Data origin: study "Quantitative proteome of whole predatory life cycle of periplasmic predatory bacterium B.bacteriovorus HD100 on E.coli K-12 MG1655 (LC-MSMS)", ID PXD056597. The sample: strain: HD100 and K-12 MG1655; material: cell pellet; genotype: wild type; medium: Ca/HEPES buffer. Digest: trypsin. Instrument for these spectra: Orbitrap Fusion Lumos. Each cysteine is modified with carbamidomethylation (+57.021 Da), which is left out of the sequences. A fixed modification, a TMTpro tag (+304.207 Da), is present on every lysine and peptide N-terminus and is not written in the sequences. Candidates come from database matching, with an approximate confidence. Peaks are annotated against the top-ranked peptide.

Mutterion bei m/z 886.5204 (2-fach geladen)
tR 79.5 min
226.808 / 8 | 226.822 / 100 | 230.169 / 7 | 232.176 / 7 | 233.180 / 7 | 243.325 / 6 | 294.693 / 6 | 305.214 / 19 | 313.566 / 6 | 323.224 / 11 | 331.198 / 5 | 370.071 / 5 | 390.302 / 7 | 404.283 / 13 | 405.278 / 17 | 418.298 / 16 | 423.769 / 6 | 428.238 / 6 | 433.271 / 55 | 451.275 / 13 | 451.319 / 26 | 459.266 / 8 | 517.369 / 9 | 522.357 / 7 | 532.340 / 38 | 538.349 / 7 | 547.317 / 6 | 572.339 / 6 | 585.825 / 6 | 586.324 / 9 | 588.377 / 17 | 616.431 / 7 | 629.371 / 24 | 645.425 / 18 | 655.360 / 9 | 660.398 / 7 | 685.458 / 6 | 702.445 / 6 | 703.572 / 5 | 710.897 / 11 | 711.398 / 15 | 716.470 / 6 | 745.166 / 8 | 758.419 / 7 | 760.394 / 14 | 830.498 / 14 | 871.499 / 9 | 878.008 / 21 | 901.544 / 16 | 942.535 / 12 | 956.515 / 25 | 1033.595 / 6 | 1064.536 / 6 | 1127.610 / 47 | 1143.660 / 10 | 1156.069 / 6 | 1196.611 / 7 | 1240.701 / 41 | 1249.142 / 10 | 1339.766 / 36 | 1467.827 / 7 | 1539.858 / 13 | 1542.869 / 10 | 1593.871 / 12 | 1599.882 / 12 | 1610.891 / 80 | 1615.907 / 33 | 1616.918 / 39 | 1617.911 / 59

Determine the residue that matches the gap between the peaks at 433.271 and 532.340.
For a gap of 99.069, the match is valine (V), with residue mass 99.068.

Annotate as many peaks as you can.
459.27 is y4+, 629.37 is y6+, 758.42 is y7+, 871.50 is y8+, 942.54 is y9+, 1127.61 is y11+, 1240.70 is y12+, 1339.77 is y13+, 433.27 is b1+, 532.34 is b2+, 645.43 is b3+, 702.45 is b4+, 830.50 is b5+, 901.54 is b6+, 1143.66 is b8+, 405.28 is a1+, 878.01 is p-NH3++, 305.21 is intact tag

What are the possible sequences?
* QVLGQAIEAVNLGR [almost certain, 99%]

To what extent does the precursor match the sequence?
Error -0.8 ppm vs. calculated m/z 886.5211.

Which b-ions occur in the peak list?
b1, b2, b3, b4, b5, b6 and b8.